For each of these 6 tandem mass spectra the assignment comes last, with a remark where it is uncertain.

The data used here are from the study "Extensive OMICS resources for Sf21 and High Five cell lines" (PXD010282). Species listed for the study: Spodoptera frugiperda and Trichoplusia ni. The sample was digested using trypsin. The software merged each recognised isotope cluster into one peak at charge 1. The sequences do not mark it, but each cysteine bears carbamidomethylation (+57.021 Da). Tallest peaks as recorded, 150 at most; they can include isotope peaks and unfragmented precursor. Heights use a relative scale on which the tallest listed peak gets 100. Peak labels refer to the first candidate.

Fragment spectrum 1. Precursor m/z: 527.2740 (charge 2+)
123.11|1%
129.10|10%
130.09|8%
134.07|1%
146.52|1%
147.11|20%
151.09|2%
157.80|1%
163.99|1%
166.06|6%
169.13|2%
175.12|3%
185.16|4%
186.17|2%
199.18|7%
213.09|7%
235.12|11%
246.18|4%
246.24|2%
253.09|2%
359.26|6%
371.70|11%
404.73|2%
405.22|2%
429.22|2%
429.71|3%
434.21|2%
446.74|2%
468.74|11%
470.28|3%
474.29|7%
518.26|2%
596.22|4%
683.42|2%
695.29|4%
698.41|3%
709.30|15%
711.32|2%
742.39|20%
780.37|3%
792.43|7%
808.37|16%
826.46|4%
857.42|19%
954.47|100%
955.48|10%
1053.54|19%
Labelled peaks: 954.47 y8 | 147.11 y1 | 742.39 y6 | 857.42 y7 | 1053.54 p | 808.37 b7 | 709.30 internal PDHMDL | 371.70 y6(2+) | 468.74 y8-H2O(2+) | 129.10 y1-H2O | 955.48 y8+i | 130.09 y1-NH3 | 213.09 internal PD | 474.29 y4 | 359.26 y3 | 596.22 internal PDHMD | 695.29 b6 | 246.18 y2 | 780.37 a7 | 169.13 a2 | 253.09 internal DH | 429.22 y7(2+)
Candidate: VPDHMDLVK, probability 99%

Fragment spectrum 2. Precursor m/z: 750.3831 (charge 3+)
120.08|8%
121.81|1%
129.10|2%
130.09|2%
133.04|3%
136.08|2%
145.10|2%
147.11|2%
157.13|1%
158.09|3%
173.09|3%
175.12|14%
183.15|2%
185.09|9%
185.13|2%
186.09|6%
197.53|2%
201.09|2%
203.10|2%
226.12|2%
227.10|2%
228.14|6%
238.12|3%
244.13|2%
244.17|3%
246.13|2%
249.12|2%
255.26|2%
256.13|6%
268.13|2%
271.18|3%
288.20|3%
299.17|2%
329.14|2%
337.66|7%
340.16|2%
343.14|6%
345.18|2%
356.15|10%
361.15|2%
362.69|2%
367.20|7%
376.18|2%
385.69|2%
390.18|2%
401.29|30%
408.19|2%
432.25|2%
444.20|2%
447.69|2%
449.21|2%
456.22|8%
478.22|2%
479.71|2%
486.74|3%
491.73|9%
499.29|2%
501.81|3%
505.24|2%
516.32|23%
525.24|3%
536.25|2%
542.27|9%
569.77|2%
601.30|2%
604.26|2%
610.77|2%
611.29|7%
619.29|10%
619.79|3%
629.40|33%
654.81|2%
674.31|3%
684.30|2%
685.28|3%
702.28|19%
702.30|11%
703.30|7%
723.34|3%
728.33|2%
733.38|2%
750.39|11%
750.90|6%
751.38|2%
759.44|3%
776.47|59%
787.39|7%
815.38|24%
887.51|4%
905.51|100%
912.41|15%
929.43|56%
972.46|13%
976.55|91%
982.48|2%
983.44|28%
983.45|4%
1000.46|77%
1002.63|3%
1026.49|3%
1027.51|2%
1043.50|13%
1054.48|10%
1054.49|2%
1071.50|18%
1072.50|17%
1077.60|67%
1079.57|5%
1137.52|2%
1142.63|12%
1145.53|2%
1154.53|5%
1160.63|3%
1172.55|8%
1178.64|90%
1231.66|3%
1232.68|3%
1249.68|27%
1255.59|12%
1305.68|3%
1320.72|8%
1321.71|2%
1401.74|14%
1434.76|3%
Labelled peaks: 905.51 y7 | 976.55 y8 | 1178.64 y10 | 1000.46 b8 | 1077.60 y9 | 776.47 y6 | 929.43 b7 | 629.40 y5 | 401.29 y3 | 983.44 b8-NH3 | 1249.68 y11 | 815.38 b6 | 516.32 y4 | 1071.50 b9 | 912.41 b7-NH3 | 175.12 y1 | 972.46 b17-H2O(2+) | 1043.50 a9 | 1255.59 b11-H2O | 702.30 b5 | 750.39 p(3+) | 1054.48 b9-NH3 | 542.27 b4 | 185.09 internal TT-H2O | 491.73 b8-H2O(2+) | 1320.72 y12 | 456.22 b7-H2O(2+) | 120.08 imm(F) | 1172.55 b10 | 787.39 a6 | 703.30 b5+i | 186.09 internal NA | 343.14 b5-NH3(2+) | 228.14 internal IN | 1154.53 b10-H2O | 173.09 internal AT | 685.28 b5-NH3 | 288.20 y2 | 133.04 imm(C(cam)) | 1434.76 y13 | 525.24 b4-NH3 | 271.18 y2-NH3 | 1231.66 y11-H2O | 1160.63 y10-H2O | 158.09 y1-NH3 | 759.44 y6-NH3 | 299.17 internal INA | 201.09 internal AE | 536.25 b9(2+) | 145.10 internal AT-CO | 728.33 b13-H2O(2+) | 449.21 internal TAEF | 499.29 y4-NH3 | 408.19 b6(2+) | 203.10 internal TT | 345.18 internal AATT
Candidate: QREQCINAATTAEFIDLLR, probability 99%

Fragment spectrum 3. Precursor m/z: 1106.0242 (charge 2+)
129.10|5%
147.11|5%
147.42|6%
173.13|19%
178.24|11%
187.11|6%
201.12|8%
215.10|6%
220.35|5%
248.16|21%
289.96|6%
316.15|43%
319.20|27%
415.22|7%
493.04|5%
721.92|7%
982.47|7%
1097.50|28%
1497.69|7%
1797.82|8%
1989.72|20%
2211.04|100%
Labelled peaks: 2211.04 p | 316.15 b3 | 1097.50 y9 | 319.20 y3 | 248.16 y2 | 173.13 a2 | 201.12 b2 | 415.22 b4 | 982.47 y8 | 1497.69 y13 | 187.11 internal DV-CO | 215.10 internal DV | 129.10 y1-H2O | 147.11 y1
Candidate: SIDVNANSANKDEYEEIATK, probability 90%

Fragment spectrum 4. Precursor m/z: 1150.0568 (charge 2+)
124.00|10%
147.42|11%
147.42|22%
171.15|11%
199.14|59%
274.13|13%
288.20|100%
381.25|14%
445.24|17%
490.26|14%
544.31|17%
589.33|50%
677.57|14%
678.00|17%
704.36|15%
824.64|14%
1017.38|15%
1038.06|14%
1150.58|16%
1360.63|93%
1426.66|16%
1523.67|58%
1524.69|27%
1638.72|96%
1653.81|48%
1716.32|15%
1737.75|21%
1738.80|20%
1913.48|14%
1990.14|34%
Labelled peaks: 288.20 y2 | 1638.72 y14 | 1360.63 y12 | 199.14 b2 | 589.33 y5 | 544.31 b5-H2O | 704.36 y6 | 381.25 b4-H2O | 490.26 y4 | 171.15 a2
Candidate: VVVTYVDYGNEQEVDVSDLR, probability 90%

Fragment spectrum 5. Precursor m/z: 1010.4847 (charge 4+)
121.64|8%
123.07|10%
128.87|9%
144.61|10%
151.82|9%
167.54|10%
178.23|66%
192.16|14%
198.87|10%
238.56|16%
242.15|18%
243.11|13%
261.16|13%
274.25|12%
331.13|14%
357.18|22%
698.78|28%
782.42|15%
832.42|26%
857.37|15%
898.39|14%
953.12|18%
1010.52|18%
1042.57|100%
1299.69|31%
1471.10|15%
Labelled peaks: 1299.69 y11 | 698.78 b12-H2O(2+) | 832.42 y7 | 242.15 internal IQ | 331.13 internal QSD | 261.16 y2 | 243.11 b2
Candidate: QNQM[Oxidation]EDIHSEADLIQEVIQSDVSNEKPISNELQNK, probability 60%

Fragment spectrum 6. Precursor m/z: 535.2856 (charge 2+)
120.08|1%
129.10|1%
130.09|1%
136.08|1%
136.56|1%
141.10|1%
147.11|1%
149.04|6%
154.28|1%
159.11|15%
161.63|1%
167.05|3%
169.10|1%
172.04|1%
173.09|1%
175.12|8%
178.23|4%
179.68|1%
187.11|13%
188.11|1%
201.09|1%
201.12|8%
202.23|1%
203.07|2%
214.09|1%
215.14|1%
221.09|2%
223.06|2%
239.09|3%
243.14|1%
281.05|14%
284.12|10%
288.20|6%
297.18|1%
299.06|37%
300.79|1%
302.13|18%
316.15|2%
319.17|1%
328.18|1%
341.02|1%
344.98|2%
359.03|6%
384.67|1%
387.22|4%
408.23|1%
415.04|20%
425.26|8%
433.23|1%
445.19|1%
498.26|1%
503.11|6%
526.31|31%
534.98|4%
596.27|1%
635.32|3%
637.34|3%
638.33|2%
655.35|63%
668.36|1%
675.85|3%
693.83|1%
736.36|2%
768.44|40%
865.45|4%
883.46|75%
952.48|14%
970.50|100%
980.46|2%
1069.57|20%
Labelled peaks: 970.50 y8 | 883.46 y7 | 655.35 y5 | 768.44 y6 | 526.31 y4 | 1069.57 p | 302.13 b3 | 159.11 a2 | 952.48 y8-H2O | 187.11 b2 | 284.12 b3-H2O | 425.26 y3 | 175.12 y1 | 288.20 y2 | 865.45 y7-H2O | 637.34 y5-H2O | 316.15 internal SDI | 203.07 internal SD | 638.33 y5-NH3 | 445.19 internal SDIE | 243.14 internal IE | 319.17 y5-H2O(2+) | 169.10 b2-H2O | 433.23 y7-H2O(2+) | 328.18 y5(2+) | 408.23 y3-NH3 | 215.14 internal IE-CO | 188.11 b2+i
Candidate: VSDIETHIR, probability 99%